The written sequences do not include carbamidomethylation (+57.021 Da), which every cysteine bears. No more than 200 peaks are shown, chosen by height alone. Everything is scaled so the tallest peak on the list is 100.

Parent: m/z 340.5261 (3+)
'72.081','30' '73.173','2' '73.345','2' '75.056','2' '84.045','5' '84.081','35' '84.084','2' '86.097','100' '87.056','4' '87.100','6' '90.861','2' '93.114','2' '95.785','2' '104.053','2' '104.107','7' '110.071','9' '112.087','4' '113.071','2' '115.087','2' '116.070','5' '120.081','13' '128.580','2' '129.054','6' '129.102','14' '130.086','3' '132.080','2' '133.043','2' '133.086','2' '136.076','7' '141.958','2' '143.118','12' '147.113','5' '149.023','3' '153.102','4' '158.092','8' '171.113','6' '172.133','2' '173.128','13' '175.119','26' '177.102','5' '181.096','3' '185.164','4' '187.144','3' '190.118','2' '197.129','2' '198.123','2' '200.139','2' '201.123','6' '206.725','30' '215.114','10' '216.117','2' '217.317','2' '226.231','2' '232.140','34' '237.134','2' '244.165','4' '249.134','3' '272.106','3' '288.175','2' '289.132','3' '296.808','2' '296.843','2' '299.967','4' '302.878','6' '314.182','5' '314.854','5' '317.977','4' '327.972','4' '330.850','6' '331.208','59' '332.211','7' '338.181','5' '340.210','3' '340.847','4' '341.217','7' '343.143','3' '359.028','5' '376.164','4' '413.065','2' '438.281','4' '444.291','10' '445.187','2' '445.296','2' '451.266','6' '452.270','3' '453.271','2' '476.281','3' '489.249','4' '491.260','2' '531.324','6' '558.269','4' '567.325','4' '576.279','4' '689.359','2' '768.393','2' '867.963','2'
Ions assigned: 86.097 = Imm-L/I; 331.208 = y3; 84.081 = Imm-K-NH3; 232.140 = y2; 72.081 = Imm-V; 175.119 = y1; 173.128 = internal SL-CO; 444.291 = y4; 215.114 = y2-NH3; 158.092 = y1-NH3; 332.211 = y3+i; 201.123 = internal SL; 87.100 = Imm-L/I+i; 531.324 = y5; 314.182 = y3-NH3; 489.249 = b4; 112.087 = Imm-R-NH3; 558.269 = b5-H2O; 576.279 = b5; 376.164 = b3; 289.132 = b2; 272.106 = b2-NH3; 445.296 = y4+i; 689.359 = b6; 133.043 = Imm-C(cam); 216.117 = y2-NH3+i
Best hit: KCSLSLVGR (prob. 0.99)
Chemical formula: C42H78N14O13S; Bonds covered: 7 of 8; From protein: Four and a half LIM domains protein 2 (Fhl2, O70433); Location: 253-261; Protein's organism: Mus musculus; Residues whose order the peaks leave open: K1-C2

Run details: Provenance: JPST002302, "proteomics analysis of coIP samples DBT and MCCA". The sample was taken from Mus musculus. Sample conditions: genotype: wild type; treatment: IgG control pull-down. Digestion protease: trypsin. For these measurements the instrument was Q Exactive and fragmentation was done by HCD.